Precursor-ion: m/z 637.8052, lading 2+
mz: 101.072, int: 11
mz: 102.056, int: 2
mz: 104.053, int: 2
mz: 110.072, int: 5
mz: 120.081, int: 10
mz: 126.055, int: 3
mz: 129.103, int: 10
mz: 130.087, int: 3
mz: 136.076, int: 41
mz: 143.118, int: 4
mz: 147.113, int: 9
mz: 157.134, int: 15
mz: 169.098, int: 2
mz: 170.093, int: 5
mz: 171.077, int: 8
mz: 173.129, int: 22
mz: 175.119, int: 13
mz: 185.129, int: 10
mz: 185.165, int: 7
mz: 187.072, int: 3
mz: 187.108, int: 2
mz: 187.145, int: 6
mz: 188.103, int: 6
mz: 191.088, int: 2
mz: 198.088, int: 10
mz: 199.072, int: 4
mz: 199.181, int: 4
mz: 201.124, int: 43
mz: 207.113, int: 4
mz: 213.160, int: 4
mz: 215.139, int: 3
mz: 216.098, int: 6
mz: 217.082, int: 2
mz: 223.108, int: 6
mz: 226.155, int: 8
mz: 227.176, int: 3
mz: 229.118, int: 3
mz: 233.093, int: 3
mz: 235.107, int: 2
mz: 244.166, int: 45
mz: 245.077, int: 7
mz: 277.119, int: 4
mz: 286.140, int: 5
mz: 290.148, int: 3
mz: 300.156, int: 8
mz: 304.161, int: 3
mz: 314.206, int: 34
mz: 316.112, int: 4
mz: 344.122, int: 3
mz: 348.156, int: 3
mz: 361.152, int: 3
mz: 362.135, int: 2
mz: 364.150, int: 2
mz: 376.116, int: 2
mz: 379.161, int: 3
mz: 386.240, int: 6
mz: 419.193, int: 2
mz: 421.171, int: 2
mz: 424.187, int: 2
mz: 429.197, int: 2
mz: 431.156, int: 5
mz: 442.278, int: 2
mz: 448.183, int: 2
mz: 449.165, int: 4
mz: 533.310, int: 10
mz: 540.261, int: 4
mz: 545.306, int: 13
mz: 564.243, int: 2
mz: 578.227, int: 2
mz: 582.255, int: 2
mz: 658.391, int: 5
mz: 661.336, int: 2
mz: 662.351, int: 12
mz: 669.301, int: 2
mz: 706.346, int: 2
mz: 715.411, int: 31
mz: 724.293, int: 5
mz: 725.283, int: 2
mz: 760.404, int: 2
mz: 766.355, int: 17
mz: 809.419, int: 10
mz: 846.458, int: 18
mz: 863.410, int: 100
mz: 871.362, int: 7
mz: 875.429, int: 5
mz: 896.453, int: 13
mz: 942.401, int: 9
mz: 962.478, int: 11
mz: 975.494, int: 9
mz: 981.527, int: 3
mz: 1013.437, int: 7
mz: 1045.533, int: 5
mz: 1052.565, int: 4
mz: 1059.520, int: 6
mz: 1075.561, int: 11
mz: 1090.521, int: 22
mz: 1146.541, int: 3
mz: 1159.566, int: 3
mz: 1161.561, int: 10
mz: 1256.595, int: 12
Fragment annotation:
  147.113 y1 +K
  244.166 y2 +P
  386.240 y4 +AA
  533.310 y5 +F
  662.351 y6 +E
  809.419 y7 +F
  896.453 y8 +S
  1059.520 y9 +Y
  1146.541 y10 +S
  216.098 b2 +QS
  379.161 b3 +Y
  129.103 y1-H2O
  130.087 y1-NH3
  226.155 y2-H2O
  198.088 b2-H2O
  199.072 b2-NH3
  361.152 b3-H2O
  362.135 b3-NH3
  448.183 b4-H2O
  449.165 b4-NH3
  724.293 b6-H2O
  725.283 b6-NH3
  871.362 b7-H2O
  942.401 b8-H2O
  1013.437 b9-H2O
  101.072 a1
  188.103 a2
  290.148 int(FAA)
  348.156 int(EFA)
  364.150 int(SFE)
  419.193 int(EFAA)
  424.187 int(FEF)
  102.056 immonium E
  120.081 immonium F
  136.076 immonium Y
Candidate peptides:
1. QSYSFEFAAPK 99%
Formula: C60H83N13O18
Monoisotopic mass: 1273.5979 Da
Share of listed intensity explained: 33%
Cleavages seen: 9 of 10
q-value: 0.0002
Protein: Methylenetetrahydrofolate reductase (metF, A0ABY3Z870)
Protein positions: 25-35
Organism: Streptomyces rimosus
Neutral mass: 1273.596 Da
Residues whose order the peaks leave open: none

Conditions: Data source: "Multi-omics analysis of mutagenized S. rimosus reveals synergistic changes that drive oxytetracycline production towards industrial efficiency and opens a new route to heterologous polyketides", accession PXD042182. Sample from Streptomyces rimosus subsp. rimosus. The sample: material: cells. Enzymatic digestion was performed using trypsin. Instrument = Q Exactive HF. The software merged each recognised isotope cluster into one peak at charge 1.